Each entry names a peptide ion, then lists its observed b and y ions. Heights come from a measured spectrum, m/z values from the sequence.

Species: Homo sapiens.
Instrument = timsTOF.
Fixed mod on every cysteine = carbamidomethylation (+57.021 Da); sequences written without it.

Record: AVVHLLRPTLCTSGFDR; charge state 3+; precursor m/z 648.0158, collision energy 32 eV
407.240; 383 (b4+)
550.851; 635 (b10++)
577.269; 843 (y10++)
581.268; 417 (y5+)
630.866; 687 (b11++)
682.315; 522 (y6+)
711.862; 278 (y12++)
724.906; 878 (b13++)
768.404; 583 (y13++)
789.509; 278 (b7+)
826.951; 774 (b15++)
836.933; 1000 (y14++)
842.346; 426 (y7+)
886.467; 557 (y15++)

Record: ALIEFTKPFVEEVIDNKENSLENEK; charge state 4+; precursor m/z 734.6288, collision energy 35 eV
519.241; 541 (y4+)
632.325; 204 (y5+)
660.307; 1000 (y11++)
716.849; 653 (y12++)
719.357; 214 (y6+)
830.905; 694 (y14++)
833.400; 551 (y7+)
944.960; 469 (y16++)
962.443; 694 (y8+)
1067.021; 633 (y18++)

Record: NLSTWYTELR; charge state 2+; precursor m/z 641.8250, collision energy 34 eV
228.134; 776 (b2+)
288.203; 374 (y2+)
417.246; 500 (y3+)
518.293; 374 (y4+)
681.357; 799 (y5+)
867.436; 776 (y6+)
968.484; 287 (y7+)
1055.516; 1000 (y8+)

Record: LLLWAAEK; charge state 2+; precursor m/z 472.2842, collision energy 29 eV
347.193; 349 (y3+)
418.230; 195 (y4+)
604.309; 1000 (y5+)
717.393; 463 (y6+)
830.477; 403 (y7+)

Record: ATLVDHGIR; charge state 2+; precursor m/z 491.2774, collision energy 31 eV
345.224; 306 (y3+)
482.283; 589 (y4+)
597.310; 1000 (y5+)
637.330; 90 (b6+)
696.379; 880 (y6+)
809.463; 616 (y7+)
910.510; 198 (y8+)

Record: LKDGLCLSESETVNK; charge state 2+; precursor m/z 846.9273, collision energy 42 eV
357.213; 1000 (b3+)
527.319; 200 (b5+)
590.314; 330 (y5+)
687.349; 896 (b6+)
800.433; 792 (b7+)
887.466; 678 (b8+)
1166.536; 165 (y10+)
1451.668; 296 (y13+)

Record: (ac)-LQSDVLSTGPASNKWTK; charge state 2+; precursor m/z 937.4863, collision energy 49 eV
371.193; 500 (b3+)
486.219; 1000 (b4+)
585.288; 488 (b5+)
698.372; 232 (b6+)
943.473; 54 (b9+)
1040.526; 69 (b10+)
1176.601; 111 (y11+)
1289.685; 69 (y12+)
1388.753; 91 (y13+)
1503.780; 127 (y14+)

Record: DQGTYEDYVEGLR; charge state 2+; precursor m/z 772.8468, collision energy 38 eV
244.093; 205 (b2+)
288.203; 231 (y2+)
301.114; 442 (b3+)
345.224; 558 (y3+)
402.162; 205 (b4+)
474.267; 721 (y4+)
565.225; 267 (b5+)
573.336; 332 (y5+)
694.268; 140 (b6+)
736.399; 326 (y6+)
809.295; 145 (b7+)
851.426; 1000 (y7+)
972.358; 59 (b8+)
980.468; 478 (y8+)
1071.427; 30 (b9+)
1143.532; 439 (y9+)
1200.469; 140 (b10+)
1244.579; 246 (y10+)
1257.491; 77 (b11+)
1301.601; 371 (y11+)